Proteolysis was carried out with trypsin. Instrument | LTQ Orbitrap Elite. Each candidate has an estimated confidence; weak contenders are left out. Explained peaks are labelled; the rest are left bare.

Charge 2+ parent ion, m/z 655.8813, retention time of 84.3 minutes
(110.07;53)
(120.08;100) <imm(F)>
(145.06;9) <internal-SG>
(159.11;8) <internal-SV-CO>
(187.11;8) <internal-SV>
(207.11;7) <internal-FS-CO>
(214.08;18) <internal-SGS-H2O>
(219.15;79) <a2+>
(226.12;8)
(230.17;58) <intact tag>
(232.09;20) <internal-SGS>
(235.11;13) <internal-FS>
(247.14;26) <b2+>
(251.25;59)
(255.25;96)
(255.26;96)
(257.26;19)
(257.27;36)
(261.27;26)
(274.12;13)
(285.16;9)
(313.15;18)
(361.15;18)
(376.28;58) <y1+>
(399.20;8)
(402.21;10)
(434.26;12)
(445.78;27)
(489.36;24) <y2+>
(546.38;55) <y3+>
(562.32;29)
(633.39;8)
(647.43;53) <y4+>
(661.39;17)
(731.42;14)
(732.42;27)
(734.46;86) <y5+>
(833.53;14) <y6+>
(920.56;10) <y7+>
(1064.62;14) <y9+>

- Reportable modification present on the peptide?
  Yes, modified as follows: a TMT 6/10/11-plex tag on K11.

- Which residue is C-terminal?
  Residue: lysine (K).

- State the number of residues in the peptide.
  The peptide is 11 residues long.

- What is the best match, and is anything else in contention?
  VFSGSVSTGLK(tmt) 99%

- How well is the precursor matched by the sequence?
  Theoretical m/z = 655.8795, thus error = +2.7 ppm.

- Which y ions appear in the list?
  y1, y2, y3, y4, y5, y6, y7 and y9.

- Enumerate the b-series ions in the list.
  b2.

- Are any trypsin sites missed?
  There are none.